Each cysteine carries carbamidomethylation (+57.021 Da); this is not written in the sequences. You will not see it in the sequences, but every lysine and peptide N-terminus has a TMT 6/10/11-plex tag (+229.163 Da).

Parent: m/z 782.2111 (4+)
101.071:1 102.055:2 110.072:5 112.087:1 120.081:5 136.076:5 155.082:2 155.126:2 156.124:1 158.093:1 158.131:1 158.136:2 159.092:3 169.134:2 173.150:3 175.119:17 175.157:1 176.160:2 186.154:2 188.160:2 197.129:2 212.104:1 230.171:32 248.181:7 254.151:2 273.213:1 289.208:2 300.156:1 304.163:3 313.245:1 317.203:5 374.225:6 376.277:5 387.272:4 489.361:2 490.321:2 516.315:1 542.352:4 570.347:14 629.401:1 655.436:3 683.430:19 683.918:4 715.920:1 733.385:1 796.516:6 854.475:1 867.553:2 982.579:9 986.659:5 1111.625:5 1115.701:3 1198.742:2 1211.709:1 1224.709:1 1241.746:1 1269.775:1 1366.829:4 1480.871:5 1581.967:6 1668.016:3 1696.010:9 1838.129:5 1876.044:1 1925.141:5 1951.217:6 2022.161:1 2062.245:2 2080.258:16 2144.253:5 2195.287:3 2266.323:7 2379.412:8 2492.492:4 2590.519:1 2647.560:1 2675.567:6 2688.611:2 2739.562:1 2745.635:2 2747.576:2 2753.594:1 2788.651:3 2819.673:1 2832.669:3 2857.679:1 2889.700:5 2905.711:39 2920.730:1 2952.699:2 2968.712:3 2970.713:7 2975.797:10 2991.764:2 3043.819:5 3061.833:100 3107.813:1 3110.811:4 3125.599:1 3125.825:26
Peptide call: SGPVILADEIKNPAM[+15.9949]EKLELVR (99%)
PTMs: oxidation on M15; Chemical formula: C131[13C]12H244N31[15N]3O40S; Precursor error: +0.5 ppm; Matched intensity: 51%; Backbone bonds with an ion: 17 of 21; Source protein: Arfaptin-1 (ARFIP1, P53367); Residues: 108-129; Protein's organism: Homo sapiens; Neutral mass: 3124.815 Da; Order not fixed by the main ion series: P3-V4, P13-M15, L20-V21
Explained peaks: {"175.119": "y1", "387.272": "y3", "516.315": "y4", "629.401": "y5", "986.659": "y6", "1115.701": "y7", "715.920": "y10(2+)", "2144.253": "y14", "317.203": "b1", "374.225": "b2", "570.347": "b4", "683.430": "b5", "796.516": "b6", "867.553": "b7", "982.579": "b8", "1111.625": "b9", "1224.709": "b10", "1581.967": "b11", "1696.010": "b12", "2739.562": "b19", "158.093": "y1-NH3", "1198.742": "y8-CH4SO", "1269.775": "y9-CH4SO", "1366.829": "y10-CH4SO", "683.918": "y10-CH4SO(2+)", "1480.871": "y11-CH4SO", "1838.129": "y12-CH4SO", "1951.217": "y13-CH4SO", "2080.258": "y14-CH4SO", "2195.287": "y15-CH4SO", "2266.323": "y16-CH4SO", "2379.412": "y17-CH4SO", "2492.492": "y18-CH4SO", "2688.611": "y20-CH4SO", "2745.635": "y21-CH4SO", "2675.567": "b19-CH4SO", "2788.651": "b20-CH4SO", "289.208": "a1", "542.352": "a4", "655.436": "a5", "1668.016": "a12", "3125.825": "prec", "254.151": "int. GPV", "300.156": "int. LAD", "102.055": "immonium E", "112.087": "immonium R-NH3", "230.171": "tag ion"}

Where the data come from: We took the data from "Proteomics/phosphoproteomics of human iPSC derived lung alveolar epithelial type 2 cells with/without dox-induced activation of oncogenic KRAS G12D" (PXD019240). The sample was sourced from Homo sapiens. The sample: strain: iPSC line with NKX2-1 GFP and SFTPC tdTomato reporters; material: iPSC-derived alveolar epithelial type 2 cells; genotype: doxycycline-inducible KRAS G12D in AAVS1; extract: whole proteome; tmt mix: doxycycline vs vehicle. The digestion used trypsin. Acquisition was done on Q Exactive HF-X. Fragments with a clear isotope pattern were recalculated as singly charged ions.